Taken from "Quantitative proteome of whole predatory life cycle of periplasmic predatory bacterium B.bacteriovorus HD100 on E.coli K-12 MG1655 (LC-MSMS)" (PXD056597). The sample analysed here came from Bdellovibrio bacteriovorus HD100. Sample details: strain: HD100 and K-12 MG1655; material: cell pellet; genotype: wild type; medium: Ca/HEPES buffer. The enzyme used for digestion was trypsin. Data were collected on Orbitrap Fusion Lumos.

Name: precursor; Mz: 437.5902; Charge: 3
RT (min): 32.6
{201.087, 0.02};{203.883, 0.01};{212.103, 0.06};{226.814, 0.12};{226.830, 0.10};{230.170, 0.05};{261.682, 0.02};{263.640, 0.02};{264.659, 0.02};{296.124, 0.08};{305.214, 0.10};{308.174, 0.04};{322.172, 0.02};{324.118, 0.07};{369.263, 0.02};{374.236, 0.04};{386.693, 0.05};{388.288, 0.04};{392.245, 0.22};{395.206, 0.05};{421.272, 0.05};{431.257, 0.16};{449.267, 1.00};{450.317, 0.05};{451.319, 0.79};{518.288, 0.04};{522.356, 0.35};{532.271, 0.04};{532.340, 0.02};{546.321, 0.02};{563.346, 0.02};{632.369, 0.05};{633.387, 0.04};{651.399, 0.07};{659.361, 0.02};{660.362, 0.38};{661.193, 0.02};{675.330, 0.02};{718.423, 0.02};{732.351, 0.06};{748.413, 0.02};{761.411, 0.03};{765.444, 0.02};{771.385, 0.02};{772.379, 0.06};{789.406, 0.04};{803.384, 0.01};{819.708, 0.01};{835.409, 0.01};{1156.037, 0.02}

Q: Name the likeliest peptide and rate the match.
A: [TMTpro]-SGPNEAK[TMTpro] [very high]

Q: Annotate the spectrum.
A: 451.319 y1 +K[TMTpro]; 522.356 y2 +A; 261.682 y2++; 651.399 y3 +E; 765.444 y4 +N; 392.245 b1 +[TMTpro]-S; 449.267 b2 +G; 546.321 b3 +P; 660.362 b4 +N; 789.406 b5 +E; 633.387 y3-H2O; 748.413 y4-NH3; 431.257 b2-H2O; 772.379 b5-NH3; 421.272 a2; 632.369 a4; 761.411 a5; 201.087 internal-EA; 212.103 internal-PN; 305.214 tag ion

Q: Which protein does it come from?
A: Ribose-phosphate pyrophosphokinase (prs, Q6MJR5), residues 198 to 204.

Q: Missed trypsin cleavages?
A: None present.

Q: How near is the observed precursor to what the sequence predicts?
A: The calculated m/z is 437.5902, so the error is 0.0 ppm.

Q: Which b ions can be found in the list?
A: b1, b2, b3, b4 and b5.